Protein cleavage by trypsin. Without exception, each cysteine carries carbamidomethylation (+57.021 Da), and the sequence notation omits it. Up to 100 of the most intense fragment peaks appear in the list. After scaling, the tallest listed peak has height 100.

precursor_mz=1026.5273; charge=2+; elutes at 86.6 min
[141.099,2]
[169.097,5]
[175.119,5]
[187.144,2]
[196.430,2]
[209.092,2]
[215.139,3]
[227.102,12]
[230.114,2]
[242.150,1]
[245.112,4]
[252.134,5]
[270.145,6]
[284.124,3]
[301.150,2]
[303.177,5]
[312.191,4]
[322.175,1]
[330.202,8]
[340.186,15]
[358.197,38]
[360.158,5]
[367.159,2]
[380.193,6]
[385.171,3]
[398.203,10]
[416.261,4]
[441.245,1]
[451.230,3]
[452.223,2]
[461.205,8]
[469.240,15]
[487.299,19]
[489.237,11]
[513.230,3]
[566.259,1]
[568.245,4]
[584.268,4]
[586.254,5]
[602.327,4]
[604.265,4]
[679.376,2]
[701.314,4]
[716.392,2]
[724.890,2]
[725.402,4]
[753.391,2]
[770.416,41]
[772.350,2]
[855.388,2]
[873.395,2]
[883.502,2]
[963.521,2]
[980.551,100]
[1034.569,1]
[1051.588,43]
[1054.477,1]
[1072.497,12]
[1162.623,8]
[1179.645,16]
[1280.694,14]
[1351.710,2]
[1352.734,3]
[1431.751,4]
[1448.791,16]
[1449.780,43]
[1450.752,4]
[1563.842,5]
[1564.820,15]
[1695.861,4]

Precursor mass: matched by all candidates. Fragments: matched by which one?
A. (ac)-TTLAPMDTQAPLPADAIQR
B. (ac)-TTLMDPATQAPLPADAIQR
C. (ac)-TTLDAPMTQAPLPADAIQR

Option B. The counts of b and y ions that match are 17 for A, 21 for B and 17 for C.

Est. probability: 99%
Annotation:
m/z 980.551: y9
m/z 1051.588: y10
m/z 770.416: y7
m/z 358.197: b3
m/z 487.299: y4
m/z 1448.791: y14
m/z 1179.645: y11
m/z 469.240: int(PATQA)
m/z 340.186: b3-18
m/z 1280.694: y12
m/z 1072.497: b10
m/z 227.102: b2-18
m/z 489.237: b4
m/z 398.203: int(PATQ)
m/z 1162.623: y11-17
m/z 330.202: a3
m/z 461.205: int(TLMD)
m/z 270.145: int(PAT)
m/z 303.177: y2
m/z 252.134: int(PAT-18)
m/z 360.158: int(LMD)
m/z 169.097: int(PA)
m/z 586.254: b5-18
m/z 175.119: y1
m/z 602.327: y5
m/z 701.314: b6
m/z 1431.751: y14-17
m/z 245.112: b2
m/z 604.265: b5
m/z 416.261: y3
m/z 215.139: int(TL)
m/z 284.124: int(DPA)
m/z 385.171: int(DPAT)
m/z 855.388: b8-18
m/z 963.521: y9-17
m/z 187.144: int(TL-28)
m/z 772.350: b7
m/z 883.502: y8
m/z 301.150: int(ATQ)
m/z 724.890: y14(2+)
m/z 230.114: int(TQ)
m/z 753.391: y7-17
m/z 873.395: b8
m/z 242.150: int(IQ)
m/z 1054.477: b10-18
m/z 1034.569: y10-17